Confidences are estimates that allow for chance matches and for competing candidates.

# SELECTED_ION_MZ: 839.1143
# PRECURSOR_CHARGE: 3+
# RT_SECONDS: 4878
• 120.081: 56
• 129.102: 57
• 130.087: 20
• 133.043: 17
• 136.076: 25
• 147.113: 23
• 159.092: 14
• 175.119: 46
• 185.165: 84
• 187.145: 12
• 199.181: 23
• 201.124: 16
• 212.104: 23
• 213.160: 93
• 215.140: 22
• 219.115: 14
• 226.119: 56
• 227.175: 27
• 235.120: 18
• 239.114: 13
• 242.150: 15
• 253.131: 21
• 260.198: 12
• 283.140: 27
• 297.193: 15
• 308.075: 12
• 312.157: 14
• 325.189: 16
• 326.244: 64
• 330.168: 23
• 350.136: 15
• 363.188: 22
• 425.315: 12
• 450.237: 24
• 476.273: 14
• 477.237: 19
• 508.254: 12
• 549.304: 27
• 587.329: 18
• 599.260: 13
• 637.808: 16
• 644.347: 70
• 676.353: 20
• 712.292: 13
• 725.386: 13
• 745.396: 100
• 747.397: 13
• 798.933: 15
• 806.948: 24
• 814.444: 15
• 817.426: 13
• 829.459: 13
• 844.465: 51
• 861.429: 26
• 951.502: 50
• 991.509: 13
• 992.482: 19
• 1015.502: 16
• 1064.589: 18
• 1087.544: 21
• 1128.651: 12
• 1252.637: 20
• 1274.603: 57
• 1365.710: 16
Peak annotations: immonium F 120.081, y1-18 129.102, y1-17 130.087, y1 147.113, a2 185.165, b2 213.160, int(PNA) 283.140, int(LPN) 325.189, b3 326.244, y6-17(2+) 330.168, y3 363.188, b4 425.315, y4 476.273, int(PNAMNA) 599.260, y12(2+) 637.808, y6 676.353, y7 747.397, y8 861.429, y9 992.482, b10 1128.651, y12 1274.603
Potential peptides:
1. VLLVFANKQDLPNAMNAAEITDK, 99%
Mods: none; Calculated monoisotopic mass: 2514.3152 Da; Precursor error: +2.3 ppm; Order not fixed by the main ion series: V1-L2, F5-D10, P12-A14, A18-E19, T21-D22

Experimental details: Taxon: Homo sapiens. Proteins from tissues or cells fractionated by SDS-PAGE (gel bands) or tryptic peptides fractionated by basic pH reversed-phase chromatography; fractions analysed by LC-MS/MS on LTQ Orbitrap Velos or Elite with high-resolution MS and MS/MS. Sample details: clinical group: histologically normal; time: fetal; material: liver; extract: basic reversed-phase peptide fractionation; method: basic reversed-phase fractionation, LTQ Orbitrap Elite; fraction: 03. Fragmentation technique: HCD.